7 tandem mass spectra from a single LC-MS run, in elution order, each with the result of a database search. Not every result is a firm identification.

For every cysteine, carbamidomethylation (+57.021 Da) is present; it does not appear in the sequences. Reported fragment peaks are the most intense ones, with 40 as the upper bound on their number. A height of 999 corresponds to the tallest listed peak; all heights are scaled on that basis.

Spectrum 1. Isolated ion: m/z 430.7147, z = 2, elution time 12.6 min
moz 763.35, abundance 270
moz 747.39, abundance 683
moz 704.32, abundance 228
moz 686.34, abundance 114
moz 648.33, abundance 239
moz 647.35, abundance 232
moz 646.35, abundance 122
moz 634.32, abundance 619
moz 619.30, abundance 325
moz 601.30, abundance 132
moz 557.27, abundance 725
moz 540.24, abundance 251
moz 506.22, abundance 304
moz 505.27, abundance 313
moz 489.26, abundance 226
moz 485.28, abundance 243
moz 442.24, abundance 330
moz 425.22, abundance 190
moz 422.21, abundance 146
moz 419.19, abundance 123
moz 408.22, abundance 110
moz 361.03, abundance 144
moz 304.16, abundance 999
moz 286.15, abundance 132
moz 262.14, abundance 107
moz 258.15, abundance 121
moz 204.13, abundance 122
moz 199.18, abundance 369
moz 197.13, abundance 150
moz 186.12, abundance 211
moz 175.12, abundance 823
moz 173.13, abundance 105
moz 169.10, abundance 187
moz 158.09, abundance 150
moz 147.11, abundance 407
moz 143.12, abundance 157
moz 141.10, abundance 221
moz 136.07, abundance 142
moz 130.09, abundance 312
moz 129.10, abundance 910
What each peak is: 175.12 y1 +R, 304.16 y2 +E, 419.19 y3 +D, 704.32 y6 +GLD, 442.24 b4, 557.27 b5 +D, 158.09 y1-NH3, 286.15 y2-H2O, 425.22 b4-NH3, 540.24 b5-NH3, 422.21 precursor-NH3 2+
Interpretation: RGLDDER
Posterior probability: 95%
Other contenders: none found

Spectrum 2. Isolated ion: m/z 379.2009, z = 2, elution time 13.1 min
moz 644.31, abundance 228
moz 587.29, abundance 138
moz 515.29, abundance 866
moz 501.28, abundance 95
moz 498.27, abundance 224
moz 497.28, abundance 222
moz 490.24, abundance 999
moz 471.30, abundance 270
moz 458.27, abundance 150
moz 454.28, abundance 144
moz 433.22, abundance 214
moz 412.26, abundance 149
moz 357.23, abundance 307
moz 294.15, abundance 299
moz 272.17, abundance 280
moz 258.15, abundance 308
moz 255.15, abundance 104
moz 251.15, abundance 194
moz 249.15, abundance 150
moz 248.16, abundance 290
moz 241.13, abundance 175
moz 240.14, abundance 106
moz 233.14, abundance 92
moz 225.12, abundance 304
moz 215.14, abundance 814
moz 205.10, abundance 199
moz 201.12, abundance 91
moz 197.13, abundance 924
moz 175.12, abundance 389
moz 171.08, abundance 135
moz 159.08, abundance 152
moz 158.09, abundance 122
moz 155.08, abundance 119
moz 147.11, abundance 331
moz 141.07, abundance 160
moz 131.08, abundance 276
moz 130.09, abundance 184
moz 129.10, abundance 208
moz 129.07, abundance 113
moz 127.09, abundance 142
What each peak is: 175.12 y1 +R, 433.22 y5, 490.24 y6 +G, 587.29 y7 +P, 294.15 y7 2+, 644.31 y8 +G, 158.09 y1-NH3
Interpretation: LGPGGGGSR
Posterior probability: 99%
Other contenders: none found

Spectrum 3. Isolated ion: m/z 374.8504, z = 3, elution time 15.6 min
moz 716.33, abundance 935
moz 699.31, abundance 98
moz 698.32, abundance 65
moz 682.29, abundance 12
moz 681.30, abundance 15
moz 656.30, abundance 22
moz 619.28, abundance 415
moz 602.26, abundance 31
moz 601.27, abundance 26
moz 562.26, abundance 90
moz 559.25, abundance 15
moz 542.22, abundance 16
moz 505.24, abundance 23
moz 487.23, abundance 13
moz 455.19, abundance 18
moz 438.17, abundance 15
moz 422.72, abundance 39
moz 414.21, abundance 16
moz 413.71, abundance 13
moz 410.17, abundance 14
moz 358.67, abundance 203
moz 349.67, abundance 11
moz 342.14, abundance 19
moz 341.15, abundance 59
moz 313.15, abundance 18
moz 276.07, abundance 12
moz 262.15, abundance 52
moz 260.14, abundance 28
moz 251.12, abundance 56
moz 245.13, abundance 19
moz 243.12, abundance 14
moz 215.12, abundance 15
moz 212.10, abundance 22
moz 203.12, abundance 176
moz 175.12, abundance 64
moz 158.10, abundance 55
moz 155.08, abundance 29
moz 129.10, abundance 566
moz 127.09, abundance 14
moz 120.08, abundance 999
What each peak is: 175.12 y1 +R, 262.15 y2 +S, 505.24 y4 +EN, 562.26 y5 +G, 619.28 y6 +G, 716.33 y7 +P, 358.67 y7 2+, 422.72 y8 2+ +K, 158.10 y1-NH3, 245.13 y2-NH3, 487.23 y4-H2O, 602.26 y6-NH3, 698.32 y7-H2O, 699.31 y7-NH3, 349.67 y7-H2O 2+, 413.71 y8-H2O 2+, 414.21 y8-NH3 2+, 251.12 a2, 127.09 int PG-CO, 155.08 int PG, 212.10 int PGG, 260.14 int MK, 341.15 int PGGE, 455.19 int PGGEN, 542.22 int PGGENS, 120.08 imm F
Interpretation: FMKPGGENSR
Posterior probability: 99%
Other contenders: none found

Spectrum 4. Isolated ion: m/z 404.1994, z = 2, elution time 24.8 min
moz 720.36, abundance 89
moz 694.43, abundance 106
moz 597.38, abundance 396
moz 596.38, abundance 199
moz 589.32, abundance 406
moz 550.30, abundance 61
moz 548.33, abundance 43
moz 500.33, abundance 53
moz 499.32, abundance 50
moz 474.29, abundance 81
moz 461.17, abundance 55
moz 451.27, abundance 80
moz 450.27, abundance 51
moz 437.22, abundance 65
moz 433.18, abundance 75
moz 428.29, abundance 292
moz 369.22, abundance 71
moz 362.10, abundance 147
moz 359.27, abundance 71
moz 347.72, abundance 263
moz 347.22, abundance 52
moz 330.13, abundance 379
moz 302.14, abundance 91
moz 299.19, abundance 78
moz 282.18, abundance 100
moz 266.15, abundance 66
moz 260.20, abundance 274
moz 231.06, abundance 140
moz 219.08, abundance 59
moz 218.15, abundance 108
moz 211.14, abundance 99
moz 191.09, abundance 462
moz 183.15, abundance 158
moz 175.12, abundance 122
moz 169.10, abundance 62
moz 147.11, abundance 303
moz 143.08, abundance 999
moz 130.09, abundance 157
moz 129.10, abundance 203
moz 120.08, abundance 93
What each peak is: 147.11 y1 +K, 260.20 y2 +I, 359.27 y3 +V, 474.29 y4 +D, 589.32 y5 +D, 720.36 y6 +M, 219.08 b2 +SM, 129.10 y1-H2O, 130.09 y1-NH3, 191.09 a2, 330.13 int DDV, 362.10 int MDD, 461.17 int MDDV
Interpretation: SMDDVIK
Posterior probability: 99%
Other contenders: none found

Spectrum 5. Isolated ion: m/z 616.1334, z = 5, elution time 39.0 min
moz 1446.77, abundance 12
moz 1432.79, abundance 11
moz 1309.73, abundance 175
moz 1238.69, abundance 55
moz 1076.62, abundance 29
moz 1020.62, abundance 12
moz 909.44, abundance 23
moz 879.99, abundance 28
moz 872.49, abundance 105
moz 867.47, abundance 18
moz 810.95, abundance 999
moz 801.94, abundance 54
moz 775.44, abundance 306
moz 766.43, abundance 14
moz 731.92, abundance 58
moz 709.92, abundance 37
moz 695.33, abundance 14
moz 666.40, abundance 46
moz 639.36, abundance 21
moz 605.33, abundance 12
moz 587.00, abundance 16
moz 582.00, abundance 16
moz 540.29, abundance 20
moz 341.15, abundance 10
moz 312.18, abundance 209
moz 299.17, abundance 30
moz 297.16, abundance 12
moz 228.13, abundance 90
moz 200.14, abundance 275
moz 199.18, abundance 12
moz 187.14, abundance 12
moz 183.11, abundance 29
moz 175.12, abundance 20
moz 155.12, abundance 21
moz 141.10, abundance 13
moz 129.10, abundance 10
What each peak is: 709.92 y13 2+, 879.99 y16 2+ +PQD, 587.00 y16 3+, 909.44 b8, 129.10 y1-H2O, 187.14 a2
Interpretation: TLTHQNVDPAQLPQDPIGRPIMHLSGIK
Posterior probability: 60%
Other contenders: none found
Likely interfering peptide: NIASMVRPGGLLVIDHR [z=3] - 175.12 y1, 228.13 b2, 299.17 b3, 312.18 y2, 540.29 y4, 639.36 y5, 1076.62 y10

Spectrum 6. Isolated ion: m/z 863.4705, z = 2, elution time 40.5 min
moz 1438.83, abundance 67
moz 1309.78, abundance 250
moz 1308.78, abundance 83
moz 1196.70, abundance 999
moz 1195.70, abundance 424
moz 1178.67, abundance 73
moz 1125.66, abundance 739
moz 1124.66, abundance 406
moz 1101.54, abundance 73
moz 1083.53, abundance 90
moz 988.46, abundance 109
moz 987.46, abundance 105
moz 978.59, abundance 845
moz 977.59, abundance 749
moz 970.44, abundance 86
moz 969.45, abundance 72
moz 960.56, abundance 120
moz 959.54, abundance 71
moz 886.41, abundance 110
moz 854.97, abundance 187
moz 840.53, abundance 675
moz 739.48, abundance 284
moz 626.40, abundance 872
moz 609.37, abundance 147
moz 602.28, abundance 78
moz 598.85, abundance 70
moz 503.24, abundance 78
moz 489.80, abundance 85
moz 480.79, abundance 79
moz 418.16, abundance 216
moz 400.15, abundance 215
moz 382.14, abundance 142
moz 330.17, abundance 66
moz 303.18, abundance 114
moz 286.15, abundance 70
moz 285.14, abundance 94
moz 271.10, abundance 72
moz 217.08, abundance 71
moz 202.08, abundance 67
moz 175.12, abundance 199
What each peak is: 175.12 y1 +R, 303.18 y2 +Q, 626.40 y5 +PLI, 739.48 y6 +I, 840.53 y7 +T, 977.59 y8 +H, 1124.66 y9 +F, 1195.70 y10 +A, 1308.78 y11 +I, 202.08 b3 +GGS, 418.16 b5 +SE, 602.28 b7 +IA, 886.41 b9 +FH, 987.46 b10 +T, 286.15 y2-NH3, 609.37 y5-NH3, 960.56 y8-NH3, 1178.67 y10-NH3, 271.10 b4-H2O, 400.15 b5-H2O, 969.45 b10-H2O, 217.08 int SE, 285.14 int FH, 330.17 int SEI, 970.44 b10-H2O iso1, 978.59 y8 iso1, 988.46 b10 iso1
Interpretation: GGSSEIAFHTIPLIQR
Posterior probability: 99%
Other contenders: none found

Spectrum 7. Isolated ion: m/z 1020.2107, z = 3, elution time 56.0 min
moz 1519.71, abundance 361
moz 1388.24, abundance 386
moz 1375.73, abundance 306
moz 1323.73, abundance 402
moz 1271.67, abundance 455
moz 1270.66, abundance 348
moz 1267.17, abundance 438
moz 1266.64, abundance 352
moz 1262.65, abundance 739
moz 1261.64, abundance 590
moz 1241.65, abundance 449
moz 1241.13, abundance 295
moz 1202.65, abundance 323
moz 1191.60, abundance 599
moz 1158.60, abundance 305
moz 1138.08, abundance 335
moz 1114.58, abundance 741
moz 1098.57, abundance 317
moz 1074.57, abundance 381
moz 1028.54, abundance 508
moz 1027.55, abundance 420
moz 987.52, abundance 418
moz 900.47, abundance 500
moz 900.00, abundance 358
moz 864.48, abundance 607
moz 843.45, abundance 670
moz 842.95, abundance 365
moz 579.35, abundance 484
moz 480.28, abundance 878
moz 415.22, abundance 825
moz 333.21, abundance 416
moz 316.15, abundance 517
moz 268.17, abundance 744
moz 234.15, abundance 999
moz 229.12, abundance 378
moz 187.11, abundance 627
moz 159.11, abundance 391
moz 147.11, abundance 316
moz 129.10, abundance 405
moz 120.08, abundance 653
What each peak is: 147.11 y1 +K, 234.15 y2 +S, 333.21 y3 +V, 480.28 y4 +F, 579.35 y5 +V, 864.48 y8 +GEV, 1027.55 y9 +Y, 1114.58 y10 +S, 1261.64 y11 +F, 187.11 b2 +VS, 415.22 b4 +VE, 842.95 b14 2+, 129.10 y1-H2O, 268.17 b3-H2O, 159.11 a2, 229.12 int VE, 316.15 int SVE, 120.08 imm F, 843.45 b14 2+ iso1, 1028.54 y9 iso1, 1262.65 y11 iso1
Interpretation: VSVEIEKPREELFQLFSYGEVVFVSK
Posterior probability: 90%
Other contenders: none found

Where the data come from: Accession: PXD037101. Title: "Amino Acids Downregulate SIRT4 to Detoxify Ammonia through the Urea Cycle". This sample is of Mus musculus origin. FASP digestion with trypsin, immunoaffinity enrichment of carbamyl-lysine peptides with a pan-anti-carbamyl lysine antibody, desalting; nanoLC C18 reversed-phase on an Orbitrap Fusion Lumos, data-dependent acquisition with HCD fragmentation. The sample: material: liver; extract: carbamyl-lysine peptide immunoenrichment. Protease used: trypsin. Fragmentation was carried out by HCD, with Orbitrap Fusion Lumos as the instrument.